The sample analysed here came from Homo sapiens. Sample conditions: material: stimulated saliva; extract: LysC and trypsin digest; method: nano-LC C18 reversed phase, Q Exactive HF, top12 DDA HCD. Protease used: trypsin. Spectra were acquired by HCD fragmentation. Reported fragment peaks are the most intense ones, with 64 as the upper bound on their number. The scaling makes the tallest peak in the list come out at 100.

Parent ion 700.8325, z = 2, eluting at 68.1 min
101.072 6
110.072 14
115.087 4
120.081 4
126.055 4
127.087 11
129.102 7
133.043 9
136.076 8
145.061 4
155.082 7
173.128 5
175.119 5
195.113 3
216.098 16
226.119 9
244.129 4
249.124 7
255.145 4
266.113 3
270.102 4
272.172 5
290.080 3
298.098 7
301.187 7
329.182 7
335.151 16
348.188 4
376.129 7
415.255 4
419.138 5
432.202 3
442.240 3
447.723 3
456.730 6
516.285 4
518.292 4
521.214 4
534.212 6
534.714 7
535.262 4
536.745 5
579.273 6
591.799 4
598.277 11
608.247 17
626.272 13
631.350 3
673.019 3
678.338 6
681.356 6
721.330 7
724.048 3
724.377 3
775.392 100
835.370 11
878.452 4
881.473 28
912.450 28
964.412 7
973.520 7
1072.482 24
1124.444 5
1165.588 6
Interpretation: SGAIC(cam)HPVFC(cam)PR - 0.99
Modified residues: carbamidomethylation on C5 and carbamidomethylation on C10
From protein: Defensin beta 4A (DEFB4A, O15263)
Position in protein: 34-45
Species: Homo sapiens
Observed mass: 1399.650 Da
Assigned peaks: 175.119 -> y1; 272.172 -> y2; 432.202 -> y3; 579.273 -> y4; 678.338 -> y5; 775.392 -> y6; 912.450 -> y7; 456.730 -> y7++; 1072.482 -> y8; 536.745 -> y8++; 145.061 -> b2; 216.098 -> b3; 329.182 -> b4; 626.272 -> b6; 255.145 -> y2-NH3; 301.187 -> a4; 598.277 -> a6; 270.102 -> int(C(cam)H-CO); 298.098 -> int(C(cam)H); 110.072 -> imm(H); 120.081 -> imm(F); 133.043 -> imm(C(cam))